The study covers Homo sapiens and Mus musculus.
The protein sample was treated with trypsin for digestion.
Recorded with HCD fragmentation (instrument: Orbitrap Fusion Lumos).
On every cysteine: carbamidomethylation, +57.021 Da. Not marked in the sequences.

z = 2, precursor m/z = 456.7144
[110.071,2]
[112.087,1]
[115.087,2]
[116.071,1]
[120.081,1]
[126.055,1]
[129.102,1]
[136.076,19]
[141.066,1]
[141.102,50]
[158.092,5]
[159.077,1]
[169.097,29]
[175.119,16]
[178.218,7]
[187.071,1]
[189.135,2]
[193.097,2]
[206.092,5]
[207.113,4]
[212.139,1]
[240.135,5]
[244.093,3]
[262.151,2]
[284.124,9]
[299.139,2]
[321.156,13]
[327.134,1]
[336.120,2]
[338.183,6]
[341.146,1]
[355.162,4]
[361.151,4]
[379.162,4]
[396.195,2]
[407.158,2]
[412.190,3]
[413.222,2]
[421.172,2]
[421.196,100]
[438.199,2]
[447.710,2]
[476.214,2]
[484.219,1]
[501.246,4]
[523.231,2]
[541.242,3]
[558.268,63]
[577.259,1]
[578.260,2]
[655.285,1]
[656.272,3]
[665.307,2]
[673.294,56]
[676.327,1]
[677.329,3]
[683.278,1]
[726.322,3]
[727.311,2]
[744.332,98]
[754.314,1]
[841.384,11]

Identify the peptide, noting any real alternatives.
APADGYYR (confidence 99%)

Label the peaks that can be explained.
  175.12 y1
  338.18 y2
  501.25 y3
  558.27 y4
  673.29 y5
  744.33 y6
  841.38 y7
  421.20 y7++
  169.10 b2
  240.14 b3
  355.16 b4
  158.09 y1-NH3
  321.16 y2-NH3
  484.22 y3-NH3
  541.24 y4-NH3
  655.29 y5-H2O
  656.27 y5-NH3
  726.32 y6-H2O
  727.31 y6-NH3
  141.10 a2
  212.14 a3
  447.71 p-H2O++
  159.08 int. AD-CO
  187.07 int. AD
  244.09 int. ADG
  284.12 int. PAD
  299.14 int. YY-CO
  327.13 int. YY
  336.12 int. DGY
  341.15 int. PADG
  407.16 int. ADGY
  112.09 R-NH3 immonium
  136.08 Y immonium